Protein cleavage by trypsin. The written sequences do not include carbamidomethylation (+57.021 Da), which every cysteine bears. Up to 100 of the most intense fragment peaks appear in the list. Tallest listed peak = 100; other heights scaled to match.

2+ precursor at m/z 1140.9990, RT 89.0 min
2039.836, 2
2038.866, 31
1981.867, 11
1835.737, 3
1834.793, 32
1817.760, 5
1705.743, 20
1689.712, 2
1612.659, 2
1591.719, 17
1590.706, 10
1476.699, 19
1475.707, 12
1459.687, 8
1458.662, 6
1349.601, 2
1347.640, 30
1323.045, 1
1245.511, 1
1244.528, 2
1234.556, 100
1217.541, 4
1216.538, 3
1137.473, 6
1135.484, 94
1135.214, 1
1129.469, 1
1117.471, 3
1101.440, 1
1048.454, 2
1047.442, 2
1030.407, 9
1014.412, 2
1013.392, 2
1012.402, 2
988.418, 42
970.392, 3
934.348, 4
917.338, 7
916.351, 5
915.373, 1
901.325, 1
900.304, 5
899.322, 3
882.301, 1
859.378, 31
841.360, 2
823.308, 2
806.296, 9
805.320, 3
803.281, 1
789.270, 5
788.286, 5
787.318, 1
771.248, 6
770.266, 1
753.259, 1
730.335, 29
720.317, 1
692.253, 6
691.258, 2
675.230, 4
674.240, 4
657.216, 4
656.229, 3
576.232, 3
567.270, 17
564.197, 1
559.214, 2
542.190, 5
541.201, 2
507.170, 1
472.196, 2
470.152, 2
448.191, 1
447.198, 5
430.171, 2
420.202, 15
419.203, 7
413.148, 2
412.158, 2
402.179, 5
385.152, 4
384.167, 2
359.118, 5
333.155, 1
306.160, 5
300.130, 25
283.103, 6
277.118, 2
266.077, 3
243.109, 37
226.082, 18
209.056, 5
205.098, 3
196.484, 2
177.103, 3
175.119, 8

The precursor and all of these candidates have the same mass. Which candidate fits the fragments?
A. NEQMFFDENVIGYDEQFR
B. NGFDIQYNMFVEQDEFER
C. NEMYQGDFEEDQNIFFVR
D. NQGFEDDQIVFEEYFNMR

Candidate D.

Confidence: near certain
Identified fragments: 175.119 y1+ | 177.103 int GF-CO | 205.098 int GF | 226.082 b2-NH3+ | 243.109 b2+ | 277.118 int FE | 283.103 b3-NH3+ | 300.130 b3+ | 306.160 y2+ | 333.155 int QGF | 359.118 int DDQ | 419.203 a4+ | 420.202 y3+ | 430.171 b4-NH3+ | 447.198 b4+ | 507.170 int FEDD | 559.214 b5-NH3+ | 567.270 y4+ | 674.240 b6-NH3+ | 691.258 b6+ | 730.335 y5+ | 788.286 b7-H2O+ | 789.270 b7-NH3+ | 806.296 b7+ | 841.360 y6-H2O+ | 859.378 y6+ | 916.351 b8-H2O+ | 917.338 b8-NH3+ | 934.348 b8+ | 988.418 y7+ | 1030.407 b9-NH3+ | 1047.442 b9+ | 1048.454 b9+ 13C | 1117.471 y8-H2O+ | 1129.469 b10-NH3+ | 1135.484 y8+ | 1216.538 y9-H2O+ | 1217.541 y9-NH3+ | 1234.556 y9+ | 1347.640 y10+ | 1458.662 y11-NH3+ | 1475.707 y11+ | 1476.699 y11+ 13C | 1590.706 y12+ | 1591.719 y12+ 13C | 1705.743 y13+ | 1817.760 y14-NH3+ | 1834.793 y14+ | 1981.867 y15+ | 2038.866 y16+